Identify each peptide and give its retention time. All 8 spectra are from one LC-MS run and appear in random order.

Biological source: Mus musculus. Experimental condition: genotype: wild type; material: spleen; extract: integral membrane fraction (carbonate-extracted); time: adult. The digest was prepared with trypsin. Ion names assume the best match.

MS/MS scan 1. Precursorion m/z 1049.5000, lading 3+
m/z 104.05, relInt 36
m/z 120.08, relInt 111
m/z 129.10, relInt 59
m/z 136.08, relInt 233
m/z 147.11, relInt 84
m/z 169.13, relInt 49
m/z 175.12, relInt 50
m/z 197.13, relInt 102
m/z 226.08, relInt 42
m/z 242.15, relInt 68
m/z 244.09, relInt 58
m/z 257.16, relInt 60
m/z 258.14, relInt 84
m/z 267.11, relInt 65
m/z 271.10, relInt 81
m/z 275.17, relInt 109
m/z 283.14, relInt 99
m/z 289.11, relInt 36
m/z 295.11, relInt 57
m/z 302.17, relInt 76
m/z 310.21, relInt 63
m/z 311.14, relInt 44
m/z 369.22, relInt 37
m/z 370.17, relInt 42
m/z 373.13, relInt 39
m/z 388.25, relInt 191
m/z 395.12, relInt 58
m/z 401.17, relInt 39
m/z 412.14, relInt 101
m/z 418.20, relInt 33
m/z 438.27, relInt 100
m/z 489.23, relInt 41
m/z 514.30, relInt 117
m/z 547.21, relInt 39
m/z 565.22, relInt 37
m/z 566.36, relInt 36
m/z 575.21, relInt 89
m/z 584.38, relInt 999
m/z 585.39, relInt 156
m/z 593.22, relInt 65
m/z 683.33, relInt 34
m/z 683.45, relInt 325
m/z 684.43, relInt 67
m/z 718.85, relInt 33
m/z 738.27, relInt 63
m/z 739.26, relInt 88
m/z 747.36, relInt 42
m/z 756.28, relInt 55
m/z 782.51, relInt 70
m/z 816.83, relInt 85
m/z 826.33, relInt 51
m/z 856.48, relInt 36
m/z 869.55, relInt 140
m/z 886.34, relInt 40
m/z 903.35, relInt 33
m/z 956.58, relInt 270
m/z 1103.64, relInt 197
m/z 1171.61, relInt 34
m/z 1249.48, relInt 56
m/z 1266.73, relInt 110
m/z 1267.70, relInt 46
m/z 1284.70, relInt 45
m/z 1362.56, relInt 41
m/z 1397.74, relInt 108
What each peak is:
ion	m/z
y1	147.11
y2	275.17
y3	388.25
y5	584.38
y6	683.45
y7	782.51
y8	869.55
y9	956.58
y10	1103.64
y12	1397.74
b2	244.09
b3	373.13
b5	593.22
b6	756.28
b7	903.35
b10	1249.48
b11	1362.56
y1-H2O	129.10
y2-H2O	257.16
y2-NH3	258.14
b2-H2O	226.08
b4-H2O	412.14
b5-H2O	575.21
b6-H2O	738.27
b6-NH3	739.26
a5	565.22
int(VP-CO)	169.13
int(VP)	197.13
int(LQ)	242.15
int(MY-CO)	267.11
int(SNS-H2O)	271.10
int(YF-CO)	283.14
int(SNS)	289.11
int(MY)	295.11
int(PVL)	310.21
int(YF)	311.14
immonium M	104.05
immonium F	120.08
immonium Y	136.08
Rank 1: ENEGYYFC[Carbamidomethyl]SVISNSVMYFSSVVPVLQK (almost certain)
Eluted at 147.9 min

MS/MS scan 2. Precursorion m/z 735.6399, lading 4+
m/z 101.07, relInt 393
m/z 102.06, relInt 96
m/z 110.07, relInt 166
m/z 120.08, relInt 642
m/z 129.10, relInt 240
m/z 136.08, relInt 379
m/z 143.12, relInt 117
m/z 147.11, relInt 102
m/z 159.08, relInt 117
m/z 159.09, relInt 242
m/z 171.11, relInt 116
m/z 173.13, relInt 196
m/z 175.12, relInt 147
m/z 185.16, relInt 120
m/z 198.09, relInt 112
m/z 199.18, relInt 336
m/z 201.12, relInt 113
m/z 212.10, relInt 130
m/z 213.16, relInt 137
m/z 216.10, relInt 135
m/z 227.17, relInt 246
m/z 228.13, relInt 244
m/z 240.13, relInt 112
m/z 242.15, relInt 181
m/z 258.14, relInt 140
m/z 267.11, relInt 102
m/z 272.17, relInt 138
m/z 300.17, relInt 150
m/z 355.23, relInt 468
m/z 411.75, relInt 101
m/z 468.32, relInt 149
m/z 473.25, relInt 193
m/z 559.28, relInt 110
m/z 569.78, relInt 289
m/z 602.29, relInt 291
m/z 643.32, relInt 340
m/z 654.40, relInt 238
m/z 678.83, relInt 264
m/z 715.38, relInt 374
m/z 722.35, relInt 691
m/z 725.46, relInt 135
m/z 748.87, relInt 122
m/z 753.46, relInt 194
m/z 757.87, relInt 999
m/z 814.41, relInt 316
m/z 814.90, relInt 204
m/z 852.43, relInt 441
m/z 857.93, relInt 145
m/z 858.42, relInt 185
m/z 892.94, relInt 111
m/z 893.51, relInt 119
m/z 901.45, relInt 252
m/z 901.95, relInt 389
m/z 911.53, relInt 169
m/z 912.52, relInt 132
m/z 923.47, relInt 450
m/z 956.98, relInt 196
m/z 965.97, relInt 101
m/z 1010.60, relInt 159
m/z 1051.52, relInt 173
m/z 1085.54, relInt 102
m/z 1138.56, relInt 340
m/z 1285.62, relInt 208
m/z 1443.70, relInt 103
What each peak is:
ion	m/z
y1	175.12
y2	272.17
y4	473.25
y5	602.29
y6	715.38
y7	852.43
y8	923.47
y9	1051.52
y10	1138.56
y10^2+	569.78
y11	1285.62
y11^2+	643.32
y12^2+	678.83
y13	1443.70
y13^2+	722.35
y14^2+	757.87
y15^2+	814.41
y16^2+	857.93
y17^2+	901.45
b2	227.17
b3	355.23
b4	468.32
b5	654.40
b6	753.46
b8	911.53
b9	1010.60
y14-H2O^2+	748.87
y17-NH3^2+	892.94
y21-NH3^2+	1085.54
a2	199.18
int(AV-CO)	143.12
int(SA)	159.08
int(AV)	171.11
int(SI-CO)	173.13
int(QS-H2O)	198.09
int(SI)	201.12
int(QS)	216.10
int(VQ)	228.13
int(VSA-H2O)	240.13
int(LQ)	242.15
int(VSA)	258.14
int(LW)	300.17
immonium Q	101.07
immonium E	102.06
immonium H	110.07
immonium F	120.08
immonium W	159.09
y17^2+ iso1	901.95
Rank 1: LLQLWVSAVQSSIASAFSQAHLENSPR (almost certain)
Eluted at 143.2 min

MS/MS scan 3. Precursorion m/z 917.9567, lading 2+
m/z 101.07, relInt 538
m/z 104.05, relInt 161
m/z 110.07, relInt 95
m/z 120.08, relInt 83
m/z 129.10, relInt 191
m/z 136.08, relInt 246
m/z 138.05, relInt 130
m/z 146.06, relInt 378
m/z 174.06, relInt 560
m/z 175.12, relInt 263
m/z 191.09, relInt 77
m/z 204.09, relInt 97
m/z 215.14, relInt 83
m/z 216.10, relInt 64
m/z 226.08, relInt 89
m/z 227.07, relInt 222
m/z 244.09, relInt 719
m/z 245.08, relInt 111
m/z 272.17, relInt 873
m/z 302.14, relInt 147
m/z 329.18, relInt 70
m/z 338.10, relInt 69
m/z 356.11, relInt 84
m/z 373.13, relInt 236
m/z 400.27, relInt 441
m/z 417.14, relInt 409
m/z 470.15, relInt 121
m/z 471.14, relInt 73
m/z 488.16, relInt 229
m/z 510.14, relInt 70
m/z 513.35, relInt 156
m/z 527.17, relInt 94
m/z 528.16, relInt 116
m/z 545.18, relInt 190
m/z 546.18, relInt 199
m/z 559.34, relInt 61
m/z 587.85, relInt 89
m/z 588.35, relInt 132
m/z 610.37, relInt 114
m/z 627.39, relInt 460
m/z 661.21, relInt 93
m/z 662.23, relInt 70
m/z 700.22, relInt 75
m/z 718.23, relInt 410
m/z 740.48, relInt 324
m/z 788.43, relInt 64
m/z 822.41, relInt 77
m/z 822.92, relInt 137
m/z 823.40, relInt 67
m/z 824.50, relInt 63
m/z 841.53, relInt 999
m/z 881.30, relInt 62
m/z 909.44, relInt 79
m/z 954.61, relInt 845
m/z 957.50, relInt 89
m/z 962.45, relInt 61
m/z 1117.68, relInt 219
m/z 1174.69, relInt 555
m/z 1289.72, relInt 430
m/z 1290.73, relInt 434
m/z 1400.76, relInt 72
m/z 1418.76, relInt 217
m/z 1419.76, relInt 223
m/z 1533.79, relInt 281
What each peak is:
ion	m/z
y1	175.12
y2	272.17
y3	400.27
y4	513.35
y5	627.39
y6	740.48
y7	841.53
y8	954.61
y9	1117.68
y9^2+	559.34
y10	1174.69
y10^2+	587.85
y11	1289.72
y12	1418.76
y13	1533.79
b1	174.06
b3	417.14
b4	546.18
b5	661.21
b6	718.23
b7	881.30
y5-NH3	610.37
y7-NH3	824.50
y12-H2O	1400.76
y14-H2O^2+	822.41
y14-NH3^2+	822.92
b6-H2O	700.22
a1	146.06
precursor-NH3^2+	909.44
int(IT)	215.14
int(QD-CO)	216.10
int(DE-H2O)	227.07
int(QD)	244.09
int(DE)	245.08
int(TLN)	329.18
int(QDE)	373.13
int(QDED)	488.16
immonium Q	101.07
immonium M	104.05
immonium Y	136.08
y11 iso1	1290.73
y12 iso1	1419.76
Rank 1: [Acetyl]-MQDEDGYITLNIKPR (almost certain)
Eluted at 109.0 min

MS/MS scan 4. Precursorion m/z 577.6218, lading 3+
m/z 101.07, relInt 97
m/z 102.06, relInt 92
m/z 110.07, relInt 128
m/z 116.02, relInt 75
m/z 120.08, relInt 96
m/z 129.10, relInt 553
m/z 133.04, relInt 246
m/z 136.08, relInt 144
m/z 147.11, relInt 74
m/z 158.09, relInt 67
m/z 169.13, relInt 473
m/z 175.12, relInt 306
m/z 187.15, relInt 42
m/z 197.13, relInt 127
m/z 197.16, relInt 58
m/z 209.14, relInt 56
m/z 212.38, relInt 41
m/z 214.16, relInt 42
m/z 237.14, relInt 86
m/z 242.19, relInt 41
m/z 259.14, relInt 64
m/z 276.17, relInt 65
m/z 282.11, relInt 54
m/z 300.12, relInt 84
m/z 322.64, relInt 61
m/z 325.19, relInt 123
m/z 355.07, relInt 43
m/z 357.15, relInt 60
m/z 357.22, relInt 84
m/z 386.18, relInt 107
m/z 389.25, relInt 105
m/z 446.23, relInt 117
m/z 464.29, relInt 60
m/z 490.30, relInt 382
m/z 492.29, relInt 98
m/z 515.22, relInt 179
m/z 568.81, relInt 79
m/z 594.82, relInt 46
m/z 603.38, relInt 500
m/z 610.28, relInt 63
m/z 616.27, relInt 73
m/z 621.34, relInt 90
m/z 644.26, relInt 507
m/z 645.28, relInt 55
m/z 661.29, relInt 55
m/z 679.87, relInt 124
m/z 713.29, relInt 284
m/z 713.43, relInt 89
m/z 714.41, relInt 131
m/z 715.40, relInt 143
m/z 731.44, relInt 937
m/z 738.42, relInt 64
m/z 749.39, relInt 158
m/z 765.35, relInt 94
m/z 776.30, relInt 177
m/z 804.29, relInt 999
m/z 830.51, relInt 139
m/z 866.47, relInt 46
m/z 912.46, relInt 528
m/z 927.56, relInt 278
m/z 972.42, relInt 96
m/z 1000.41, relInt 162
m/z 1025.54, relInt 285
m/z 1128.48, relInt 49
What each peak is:
ion	m/z
y1	175.12
y2	276.17
y3	389.25
y4	490.30
y5	603.38
y6	731.44
y7	830.51
y8	927.56
y8^2+	464.29
b3	386.18
b4	515.22
b5	644.26
b5^2+	322.64
b6	804.29
b8	1000.41
b9	1128.48
y1-NH3	158.09
y2-NH3	259.14
y4-NH3^2+	237.14
y6-H2O	713.43
y6-NH3	714.41
y6-H2O^2+	357.22
a6	776.30
a8	972.42
int(PV-CO)	169.13
int(PV)	197.13
int(PVQ)	325.19
immonium Q	101.07
immonium E	102.06
immonium C(cam)	133.04
Rank 1: RNDEEC[Carbamidomethyl]PVQLTITR (almost certain)
Looks chimeric with: KLYQEFGIR (2+), giving b2 242.19, y4 492.29, y6 749.39, y7 912.46, y8 1025.54
Eluted at 72.3 min

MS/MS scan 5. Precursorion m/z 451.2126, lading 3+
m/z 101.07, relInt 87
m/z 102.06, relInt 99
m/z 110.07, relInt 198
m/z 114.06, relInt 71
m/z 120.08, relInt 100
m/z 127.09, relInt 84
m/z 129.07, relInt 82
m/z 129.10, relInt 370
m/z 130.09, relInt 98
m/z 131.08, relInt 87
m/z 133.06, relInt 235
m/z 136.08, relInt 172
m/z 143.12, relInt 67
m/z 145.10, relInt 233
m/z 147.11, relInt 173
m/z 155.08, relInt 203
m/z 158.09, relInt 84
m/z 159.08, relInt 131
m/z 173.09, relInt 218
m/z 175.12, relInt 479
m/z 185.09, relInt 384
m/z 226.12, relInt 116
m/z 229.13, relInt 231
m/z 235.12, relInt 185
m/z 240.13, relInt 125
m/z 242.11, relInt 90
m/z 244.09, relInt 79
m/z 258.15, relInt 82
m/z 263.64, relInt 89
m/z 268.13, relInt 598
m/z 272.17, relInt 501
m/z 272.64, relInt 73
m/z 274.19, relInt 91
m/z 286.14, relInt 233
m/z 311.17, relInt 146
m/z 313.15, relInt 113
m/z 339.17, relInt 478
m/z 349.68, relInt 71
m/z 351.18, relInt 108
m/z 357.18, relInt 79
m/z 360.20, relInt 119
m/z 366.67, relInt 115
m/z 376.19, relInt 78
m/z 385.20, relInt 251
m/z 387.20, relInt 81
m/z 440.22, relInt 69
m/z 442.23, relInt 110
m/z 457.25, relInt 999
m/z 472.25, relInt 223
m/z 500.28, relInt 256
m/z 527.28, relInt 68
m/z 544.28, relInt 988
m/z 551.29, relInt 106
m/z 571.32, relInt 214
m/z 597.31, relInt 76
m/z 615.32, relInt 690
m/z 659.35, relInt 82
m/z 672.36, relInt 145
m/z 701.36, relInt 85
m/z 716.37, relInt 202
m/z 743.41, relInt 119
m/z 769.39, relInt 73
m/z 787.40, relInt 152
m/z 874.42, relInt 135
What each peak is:
ion	m/z
y1	175.12
y2	272.17
y4	472.25
y5	571.32
y7	787.40
y8	874.42
b2	244.09
y1-NH3	158.09
y7-H2O	769.39
y7-H2O^2+	385.20
a3	313.15
immonium Q	101.07
immonium E	102.06
immonium H	110.07
Rank 1: DQPHSSEVAEPR (almost certain)
Eluted at 30.1 min

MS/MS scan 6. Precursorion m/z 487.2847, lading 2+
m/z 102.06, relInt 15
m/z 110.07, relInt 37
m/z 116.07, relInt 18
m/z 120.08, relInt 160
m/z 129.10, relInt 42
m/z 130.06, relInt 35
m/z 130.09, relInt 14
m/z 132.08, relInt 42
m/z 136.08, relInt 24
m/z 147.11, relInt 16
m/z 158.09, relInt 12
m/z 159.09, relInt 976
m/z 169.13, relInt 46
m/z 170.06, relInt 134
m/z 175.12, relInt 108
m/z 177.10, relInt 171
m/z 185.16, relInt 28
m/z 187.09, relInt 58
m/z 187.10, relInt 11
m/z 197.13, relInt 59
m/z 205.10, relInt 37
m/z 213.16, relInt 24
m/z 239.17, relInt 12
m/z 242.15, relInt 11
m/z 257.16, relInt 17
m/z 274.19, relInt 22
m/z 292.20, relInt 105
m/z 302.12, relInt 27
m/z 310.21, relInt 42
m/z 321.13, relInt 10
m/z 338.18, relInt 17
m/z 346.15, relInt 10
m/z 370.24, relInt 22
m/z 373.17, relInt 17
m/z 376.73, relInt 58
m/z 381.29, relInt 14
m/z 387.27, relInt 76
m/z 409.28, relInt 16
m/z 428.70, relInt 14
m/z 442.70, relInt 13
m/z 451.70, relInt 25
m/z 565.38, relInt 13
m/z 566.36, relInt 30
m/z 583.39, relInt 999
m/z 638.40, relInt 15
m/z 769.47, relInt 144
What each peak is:
ion	m/z
y1	175.12
y2	274.19
y3	387.27
y5	583.39
y5^2+	292.20
y6	769.47
b2	205.10
y1-NH3	158.09
y2-NH3	257.16
y3-NH3	370.24
y5-NH3	566.36
y6-NH3^2+	376.73
b2-H2O	187.09
b3-H2O	373.17
a2	177.10
int(PV-CO)	169.13
int(VL-CO)	185.16
int(PV)	197.13
int(VL)	213.16
int(PVL)	310.21
int(PVLV)	409.28
immonium F	120.08
immonium W	159.09
Rank 1: GFWPVLVR (almost certain)
Eluted at 119.4 min

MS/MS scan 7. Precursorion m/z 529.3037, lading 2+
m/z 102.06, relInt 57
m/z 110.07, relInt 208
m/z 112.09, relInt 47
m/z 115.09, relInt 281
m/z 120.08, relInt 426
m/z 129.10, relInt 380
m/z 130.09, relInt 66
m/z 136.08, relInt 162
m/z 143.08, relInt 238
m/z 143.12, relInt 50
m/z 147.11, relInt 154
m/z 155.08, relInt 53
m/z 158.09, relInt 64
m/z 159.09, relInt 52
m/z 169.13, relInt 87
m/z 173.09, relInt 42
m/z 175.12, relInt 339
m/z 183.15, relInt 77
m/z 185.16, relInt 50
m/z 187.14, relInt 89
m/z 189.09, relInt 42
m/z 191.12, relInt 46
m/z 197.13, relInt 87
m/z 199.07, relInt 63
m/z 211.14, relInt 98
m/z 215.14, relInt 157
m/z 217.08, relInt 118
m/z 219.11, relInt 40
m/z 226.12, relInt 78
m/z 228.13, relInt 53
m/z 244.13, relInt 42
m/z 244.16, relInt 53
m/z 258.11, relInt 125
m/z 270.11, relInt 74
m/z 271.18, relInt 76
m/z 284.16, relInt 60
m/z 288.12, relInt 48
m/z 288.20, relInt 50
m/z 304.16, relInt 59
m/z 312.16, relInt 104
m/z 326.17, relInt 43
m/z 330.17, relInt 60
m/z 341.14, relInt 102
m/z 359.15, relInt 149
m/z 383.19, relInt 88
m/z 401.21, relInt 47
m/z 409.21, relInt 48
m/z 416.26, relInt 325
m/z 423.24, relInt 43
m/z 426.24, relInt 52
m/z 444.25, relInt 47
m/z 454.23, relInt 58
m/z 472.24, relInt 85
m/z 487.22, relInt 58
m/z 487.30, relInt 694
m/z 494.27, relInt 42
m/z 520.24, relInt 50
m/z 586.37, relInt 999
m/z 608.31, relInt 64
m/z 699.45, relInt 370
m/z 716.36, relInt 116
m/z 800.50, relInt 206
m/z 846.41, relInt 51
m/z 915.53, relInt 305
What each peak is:
ion	m/z
y1	175.12
y2	288.20
y4	416.26
y5	487.30
y6	586.37
y7	699.45
y8	800.50
y9	915.53
b2	143.08
b3	258.11
b4	359.15
b5	472.24
y1-NH3	158.09
y2-NH3	271.18
b4-H2O	341.14
b5-H2O	454.23
a2	115.09
a5	444.25
int(TL-CO)	187.14
int(DT-CO)	189.09
int(TL-H2O)	197.13
int(DT-H2O)	199.07
int(TL)	215.14
int(DT)	217.08
int(VAG)	228.13
int(ADT-H2O)	270.11
int(ADT)	288.12
int(DTL-H2O)	312.16
int(DTL)	330.17
int(ADTL)	401.21
immonium R-NH3	112.09
Rank 1: AADTLVAGAIR (almost certain)
Eluted at 70.4 min

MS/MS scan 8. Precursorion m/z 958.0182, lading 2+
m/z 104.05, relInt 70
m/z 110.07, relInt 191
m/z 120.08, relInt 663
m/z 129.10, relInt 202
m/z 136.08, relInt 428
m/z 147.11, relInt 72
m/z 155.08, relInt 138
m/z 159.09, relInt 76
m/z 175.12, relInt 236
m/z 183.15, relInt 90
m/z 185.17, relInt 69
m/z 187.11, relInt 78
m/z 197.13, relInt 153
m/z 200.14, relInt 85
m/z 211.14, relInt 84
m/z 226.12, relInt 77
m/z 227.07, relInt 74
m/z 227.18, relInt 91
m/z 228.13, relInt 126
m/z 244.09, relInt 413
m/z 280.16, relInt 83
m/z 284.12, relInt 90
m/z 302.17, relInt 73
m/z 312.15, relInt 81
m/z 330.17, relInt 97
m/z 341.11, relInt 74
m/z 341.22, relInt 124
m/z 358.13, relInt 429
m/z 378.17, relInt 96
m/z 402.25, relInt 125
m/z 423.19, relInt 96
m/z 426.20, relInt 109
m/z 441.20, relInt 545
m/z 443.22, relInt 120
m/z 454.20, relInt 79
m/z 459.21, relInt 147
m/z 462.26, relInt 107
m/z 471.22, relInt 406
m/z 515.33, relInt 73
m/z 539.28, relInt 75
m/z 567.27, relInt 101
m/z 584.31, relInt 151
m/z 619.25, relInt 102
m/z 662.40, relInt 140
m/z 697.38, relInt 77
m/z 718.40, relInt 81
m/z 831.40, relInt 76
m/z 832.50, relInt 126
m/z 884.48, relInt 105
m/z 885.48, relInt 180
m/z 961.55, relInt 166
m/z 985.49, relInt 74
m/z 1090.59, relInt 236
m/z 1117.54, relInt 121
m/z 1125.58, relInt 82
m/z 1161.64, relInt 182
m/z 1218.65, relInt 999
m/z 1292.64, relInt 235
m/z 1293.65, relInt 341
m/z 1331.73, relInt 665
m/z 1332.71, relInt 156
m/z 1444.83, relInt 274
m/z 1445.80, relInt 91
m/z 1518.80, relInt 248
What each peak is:
ion	m/z
y1	175.12
y3	402.25
y4	515.33
y5	662.40
y7	832.50
y8	961.55
y9	1090.59
y10	1161.64
y11	1218.65
y12	1331.73
y13	1444.83
b2	244.09
b3	358.13
b4	471.22
b5	584.31
b6	697.38
b2-NH3	227.07
b3-NH3	341.11
b4-NH3	454.20
b5-NH3	567.27
a4	443.22
int(NL-CO)	200.14
int(LL)	227.18
int(NL)	228.13
int(NLL)	341.22
immonium F	120.08
Rank 1: DQNLLLGAEEGIFILNR (almost certain)
Eluted at 139.0 min